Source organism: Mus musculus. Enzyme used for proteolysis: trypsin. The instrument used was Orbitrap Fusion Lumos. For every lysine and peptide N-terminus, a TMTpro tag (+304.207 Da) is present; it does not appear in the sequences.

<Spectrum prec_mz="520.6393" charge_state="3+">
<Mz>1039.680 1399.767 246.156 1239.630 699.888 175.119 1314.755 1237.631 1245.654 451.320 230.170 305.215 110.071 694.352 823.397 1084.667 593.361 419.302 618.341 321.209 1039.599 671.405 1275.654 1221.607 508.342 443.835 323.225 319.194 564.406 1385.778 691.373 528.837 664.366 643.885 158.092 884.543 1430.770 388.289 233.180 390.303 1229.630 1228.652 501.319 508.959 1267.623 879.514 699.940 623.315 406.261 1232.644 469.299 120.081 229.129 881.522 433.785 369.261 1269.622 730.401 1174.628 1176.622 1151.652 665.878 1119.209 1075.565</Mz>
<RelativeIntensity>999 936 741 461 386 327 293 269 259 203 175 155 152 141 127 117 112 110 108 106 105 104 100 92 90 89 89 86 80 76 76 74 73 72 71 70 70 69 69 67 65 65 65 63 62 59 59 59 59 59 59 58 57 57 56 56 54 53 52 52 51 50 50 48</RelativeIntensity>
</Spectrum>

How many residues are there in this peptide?
8 residues.

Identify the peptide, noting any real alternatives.
KEAFTEAR 99%

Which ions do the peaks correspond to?
y(2) = 246.156, y(1) = 175.119, b(6) = 1314.755, cleaved tag = 305.215, y(6) = 694.352, y(7) = 823.397, b(4) = 1084.667, b(5)++ = 593.361, b(7) = 1385.778, y(1)-NH3 = 158.092, y(5) = 623.315, b(3)++ = 469.299, Imm-F = 120.081, y(2)-NH3 = 229.129, b(2)++ = 433.785, b(1)++ = 369.261